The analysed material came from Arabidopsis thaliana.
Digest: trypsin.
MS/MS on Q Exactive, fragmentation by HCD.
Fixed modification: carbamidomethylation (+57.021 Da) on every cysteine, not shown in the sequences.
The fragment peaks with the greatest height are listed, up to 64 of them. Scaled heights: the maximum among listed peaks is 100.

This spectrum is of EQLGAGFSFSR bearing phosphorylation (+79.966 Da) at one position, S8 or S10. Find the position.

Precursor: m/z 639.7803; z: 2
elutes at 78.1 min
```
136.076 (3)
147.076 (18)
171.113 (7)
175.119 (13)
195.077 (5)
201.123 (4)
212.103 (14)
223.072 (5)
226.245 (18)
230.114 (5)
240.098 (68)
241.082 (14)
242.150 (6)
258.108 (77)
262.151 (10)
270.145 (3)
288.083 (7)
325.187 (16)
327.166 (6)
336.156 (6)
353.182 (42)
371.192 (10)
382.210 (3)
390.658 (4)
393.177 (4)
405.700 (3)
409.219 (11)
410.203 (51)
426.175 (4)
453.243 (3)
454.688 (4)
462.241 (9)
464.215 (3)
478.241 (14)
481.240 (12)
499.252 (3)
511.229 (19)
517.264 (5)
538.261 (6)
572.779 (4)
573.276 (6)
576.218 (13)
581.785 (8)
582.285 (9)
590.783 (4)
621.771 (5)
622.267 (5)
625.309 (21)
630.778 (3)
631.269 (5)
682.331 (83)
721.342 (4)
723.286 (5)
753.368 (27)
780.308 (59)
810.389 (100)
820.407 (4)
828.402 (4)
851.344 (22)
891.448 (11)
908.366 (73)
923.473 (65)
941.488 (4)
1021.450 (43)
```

The modification must be on S8, not on S10, to fit y2 at 262.151 and y3 at 409.219. The modification lies on S8, hence EQLGAGFS(+79.97)FSR.

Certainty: 0.99
Interpreted peaks:
171.113 → internal LG
175.119 → y1
230.114 → a2
240.098 → b2-H2O
241.082 → b2-NH3
242.150 → internal QL
258.108 → b2
262.151 → y2
353.182 → b3-H2O
371.192 → b3
390.658 → y6^2+
405.700 → y8-H3PO4^2+
409.219 → y3
410.203 → b4-H2O
426.175 → y7^2+
454.688 → y8^2+
462.241 → y9-H3PO4^2+
478.241 → y4-H3PO4
481.240 → b5-H2O
499.252 → b5
511.229 → y9^2+
538.261 → b6-H2O
576.218 → y4
625.309 → y5-H3PO4
630.778 → precursor-H2O^2+
631.269 → precursor-NH3^2+
682.331 → y6-H3PO4
723.286 → y5
753.368 → y7-H3PO4
780.308 → y6
810.389 → y8-H3PO4
851.344 → y7
908.366 → y8
923.473 → y9-H3PO4
1021.450 → y9